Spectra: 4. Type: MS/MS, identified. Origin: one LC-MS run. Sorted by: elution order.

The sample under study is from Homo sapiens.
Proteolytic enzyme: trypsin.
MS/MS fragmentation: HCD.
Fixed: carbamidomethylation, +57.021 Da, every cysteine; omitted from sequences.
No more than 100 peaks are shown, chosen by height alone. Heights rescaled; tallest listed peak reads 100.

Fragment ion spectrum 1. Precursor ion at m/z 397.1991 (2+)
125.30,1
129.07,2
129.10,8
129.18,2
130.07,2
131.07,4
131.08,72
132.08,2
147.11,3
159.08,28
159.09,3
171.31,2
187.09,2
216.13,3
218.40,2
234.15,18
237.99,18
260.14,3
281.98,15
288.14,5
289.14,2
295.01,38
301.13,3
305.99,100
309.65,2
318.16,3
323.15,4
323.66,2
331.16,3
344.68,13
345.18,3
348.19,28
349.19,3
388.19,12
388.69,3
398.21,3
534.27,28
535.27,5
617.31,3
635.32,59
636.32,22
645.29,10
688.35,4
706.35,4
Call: SATWNSK
Match probability: 0.99
Chemical formula: C34H52N10O12
Precursor neutral mass: 792.384 Da
Identified fragments: 129.10 (y1-H2O+), 131.08 (a2+), 132.08 (a2+ 13C), 147.11 (y1+), 159.08 (b2+), 159.09 (imm(W)), 216.13 (y2-H2O+), 234.15 (y2+), 260.14 (TW-CO internal), 288.14 (TW internal), 289.14 (TW internal 13C), 301.13 (WN internal), 309.65 (y5-NH3++), 318.16 (y5++), 331.16 (y3-NH3+), 344.68 (y6-H2O++), 345.18 (y6-H2O++ 13C), 348.19 (y3+), 349.19 (y3+ 13C), 388.19 (parent-H2O++), 388.69 (parent-H2O++ 13C), 534.27 (y4+), 535.27 (y4+ 13C), 617.31 (y5-H2O+), 635.32 (y5+), 636.32 (y5+ 13C), 688.35 (y6-H2O+), 706.35 (y6+)

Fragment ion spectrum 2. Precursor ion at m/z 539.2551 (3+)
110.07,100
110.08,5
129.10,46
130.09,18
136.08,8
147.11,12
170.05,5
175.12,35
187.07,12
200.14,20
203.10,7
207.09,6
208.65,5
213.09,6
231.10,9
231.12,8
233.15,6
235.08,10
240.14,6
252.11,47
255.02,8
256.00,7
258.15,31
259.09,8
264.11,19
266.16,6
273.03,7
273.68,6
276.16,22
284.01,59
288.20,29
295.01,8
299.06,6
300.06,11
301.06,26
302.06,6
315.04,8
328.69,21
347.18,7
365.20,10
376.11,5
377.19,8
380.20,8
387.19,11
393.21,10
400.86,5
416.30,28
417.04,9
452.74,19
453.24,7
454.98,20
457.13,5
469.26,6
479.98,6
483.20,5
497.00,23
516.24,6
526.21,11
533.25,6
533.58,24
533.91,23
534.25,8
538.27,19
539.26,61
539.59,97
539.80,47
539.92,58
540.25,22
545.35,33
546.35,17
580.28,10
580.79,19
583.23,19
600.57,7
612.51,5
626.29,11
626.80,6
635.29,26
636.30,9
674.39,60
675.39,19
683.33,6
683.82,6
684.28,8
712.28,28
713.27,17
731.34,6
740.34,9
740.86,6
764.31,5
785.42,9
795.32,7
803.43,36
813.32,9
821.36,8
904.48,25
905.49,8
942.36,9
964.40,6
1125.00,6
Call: HN[Deamidated]LCGETEEEKIR
Match probability: 0.99
Chemical formula: C65H106N20O26S
Precursor neutral mass: 1614.743 Da
Identified fragments: 110.07 (imm(H)), 175.12 (y1+), 187.07 (GE internal), 200.14 (y3-NH3++), 203.10 (ET-CO internal), 208.65 (y3++), 213.09 (ET-H2O internal), 231.10 (ET internal), 235.08 (b2-H2O+), 240.14 (EK-H2O internal), 258.15 (EK internal), 259.09 (EE internal), 288.20 (y2+), 328.69 (y5-H2O++), 387.19 (EEK internal), 393.21 (y6-H2O++), 416.30 (y3+), 452.74 (y7++), 453.24 (y7++ 13C), 526.21 (b4+), 533.25 (parent-H2O+++), 533.58 (parent-NH3+++), 533.91 (parent-NH3+++ 13C), 534.25 (parent-NH3+++ 13C2), 545.35 (y4+), 546.35 (y4+ 13C), 583.23 (b5+), 674.39 (y5+), 675.39 (y5+ 13C), 684.28 (a6+), 712.28 (b6+), 731.34 (y12-NH3++), 785.42 (y6-H2O+), 795.32 (b7-H2O+), 803.43 (y6+), 813.32 (b7+), 904.48 (y7+), 905.49 (y7+ 13C), 942.36 (b8+)

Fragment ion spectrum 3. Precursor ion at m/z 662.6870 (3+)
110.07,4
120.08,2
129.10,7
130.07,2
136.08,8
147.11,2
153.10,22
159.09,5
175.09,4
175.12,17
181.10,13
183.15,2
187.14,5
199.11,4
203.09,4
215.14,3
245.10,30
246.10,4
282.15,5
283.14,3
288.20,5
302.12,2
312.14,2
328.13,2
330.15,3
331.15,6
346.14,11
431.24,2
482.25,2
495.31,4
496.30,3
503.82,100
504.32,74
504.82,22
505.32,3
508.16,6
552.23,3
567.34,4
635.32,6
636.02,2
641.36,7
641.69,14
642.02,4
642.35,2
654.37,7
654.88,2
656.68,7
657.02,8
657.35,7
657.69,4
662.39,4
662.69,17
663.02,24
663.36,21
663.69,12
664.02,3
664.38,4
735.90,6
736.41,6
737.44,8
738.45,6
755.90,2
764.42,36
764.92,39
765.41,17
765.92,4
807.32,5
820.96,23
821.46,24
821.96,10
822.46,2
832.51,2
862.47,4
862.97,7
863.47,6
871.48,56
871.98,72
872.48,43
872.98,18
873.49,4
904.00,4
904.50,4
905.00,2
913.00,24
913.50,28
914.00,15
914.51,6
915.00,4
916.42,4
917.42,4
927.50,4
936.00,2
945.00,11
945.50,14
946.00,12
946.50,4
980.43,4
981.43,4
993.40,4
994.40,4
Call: PM[Oxidation]TLGYWDIRGLAHAIR
Match probability: 0.99
Chemical formula: C90H140N26O23S
Precursor neutral mass: 1985.039 Da
Identified fragments: 110.07 (imm(H)), 136.08 (imm(Y)), 159.09 (imm(W)), 175.12 (y1+), 181.10 (b2-CH4SO+), 187.14 (TL-CO internal), 215.14 (TL internal), 245.10 (b2+), 246.10 (b2+ 13C), 282.15 (b3-CH4SO+), 288.20 (y2+), 302.12 (WD internal), 328.13 (b3-H2O+), 346.14 (b3+), 495.31 (y9-NH3++), 496.30 (y4+), 503.82 (y9++), 504.32 (y9++ 13C), 504.82 (y9++ 13C2), 505.32 (y9++ 13C3), 567.34 (y5+), 641.36 (parent-CH4SO+++), 641.69 (parent-CH4SO+++ 13C), 642.02 (parent-CH4SO+++ 13C2), 642.35 (parent-CH4SO+++ 13C3), 654.37 (y11++), 656.68 (parent-H2O+++), 657.02 (parent-H2O+++ 13C), 657.35 (parent-H2O+++ 13C2), 662.69 (parent+++), 663.02 (parent+++ 13C), 663.36 (parent+++ 13C2), 663.69 (parent+++ 13C3), 735.90 (y12++), 736.41 (y12++ 13C), 737.44 (y7+), 738.45 (y7+ 13C), 755.90 (y13-NH3++), 764.42 (y13++), 764.92 (y13++ 13C), 765.41 (y13++ 13C2), 765.92 (y13++ 13C3), 820.96 (y14++), 821.46 (y14++ 13C), 821.96 (y14++ 13C2), 822.46 (y14++ 13C3), 862.47 (y15-H2O++), 862.97 (y15-NH3++), 863.47 (y15-NH3++ 13C), 871.48 (y15++), 871.98 (y15++ 13C), 872.48 (y15++ 13C2), 872.98 (y15++ 13C3), 913.00 (y16-CH4SO++), 913.50 (y16-CH4SO++ 13C), 914.00 (y16-CH4SO++ 13C2), 914.51 (y16-CH4SO++ 13C3), 916.42 (b8-CH4SO+), 917.42 (b8-CH4SO+ 13C), 936.00 (y16-H2O++), 945.00 (y16++), 945.50 (y16++ 13C), 946.00 (y16++ 13C2), 946.50 (y16++ 13C3), 980.43 (b8+), 981.43 (b8+ 13C)

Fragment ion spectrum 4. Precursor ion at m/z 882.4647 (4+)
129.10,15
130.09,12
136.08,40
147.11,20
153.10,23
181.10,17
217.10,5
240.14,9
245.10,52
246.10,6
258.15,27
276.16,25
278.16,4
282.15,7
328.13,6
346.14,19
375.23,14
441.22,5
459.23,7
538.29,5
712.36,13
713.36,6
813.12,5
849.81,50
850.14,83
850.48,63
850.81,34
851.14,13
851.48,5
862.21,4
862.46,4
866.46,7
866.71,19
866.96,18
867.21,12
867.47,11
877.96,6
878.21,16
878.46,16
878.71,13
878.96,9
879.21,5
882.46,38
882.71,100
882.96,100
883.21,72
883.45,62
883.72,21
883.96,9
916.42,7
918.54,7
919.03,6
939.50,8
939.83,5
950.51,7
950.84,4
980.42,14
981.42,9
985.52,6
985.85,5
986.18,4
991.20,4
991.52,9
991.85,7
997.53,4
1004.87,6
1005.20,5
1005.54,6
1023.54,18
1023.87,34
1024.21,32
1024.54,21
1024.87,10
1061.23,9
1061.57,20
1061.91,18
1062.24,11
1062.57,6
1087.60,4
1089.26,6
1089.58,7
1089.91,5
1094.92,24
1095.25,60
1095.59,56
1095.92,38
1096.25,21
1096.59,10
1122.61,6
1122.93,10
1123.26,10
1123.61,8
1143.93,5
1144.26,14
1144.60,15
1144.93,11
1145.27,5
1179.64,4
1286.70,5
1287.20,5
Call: PM[Oxidation]TLGYWDIRGLAHAIRLLLEYTDSSYVEK
Match probability: 0.99
Chemical formula: C161H248N40O47S
Precursor neutral mass: 3525.830 Da
Identified fragments: 129.10 (y1-H2O+), 130.09 (y1-NH3+), 136.08 (imm(Y)), 147.11 (y1+), 181.10 (b2-CH4SO+), 217.10 (a2+), 245.10 (b2+), 246.10 (b2+ 13C), 258.15 (y2-H2O+), 276.16 (y2+), 282.15 (b3-CH4SO+), 328.13 (b3-H2O+), 346.14 (b3+), 375.23 (y3+), 441.22 (b4-H2O+), 459.23 (b4+), 538.29 (y4+), 712.36 (y6+), 713.36 (y6+ 13C), 849.81 (y22+++), 850.14 (y22+++ 13C), 850.48 (y22+++ 13C2), 850.81 (y22+++ 13C3), 866.46 (parent-CH4SO++++), 866.71 (parent-CH4SO++++ 13C), 866.96 (parent-CH4SO++++ 13C2), 867.21 (parent-CH4SO++++ 13C3), 877.96 (parent-H2O++++), 878.21 (parent-NH3++++), 878.46 (parent-NH3++++ 13C), 878.71 (parent-NH3++++ 13C2), 878.96 (parent-NH3++++ 13C3), 882.46 (parent++++), 882.71 (parent++++ 13C), 882.96 (parent++++ 13C2), 883.21 (parent++++ 13C3), 916.42 (b8-CH4SO+), 950.51 (y16++), 980.42 (b8+), 981.42 (b8+ 13C), 1023.54 (y26+++), 1023.87 (y26+++ 13C), 1024.21 (y26+++ 13C2), 1024.54 (y26+++ 13C3), 1061.23 (y27+++), 1061.57 (y27+++ 13C), 1061.91 (y27+++ 13C2), 1062.24 (y27+++ 13C3), 1094.92 (y28+++), 1095.25 (y28+++ 13C), 1095.59 (y28+++ 13C2), 1095.92 (y28+++ 13C3), 1143.93 (y29+++), 1144.26 (y29+++ 13C), 1144.60 (y29+++ 13C2), 1144.93 (y29+++ 13C3)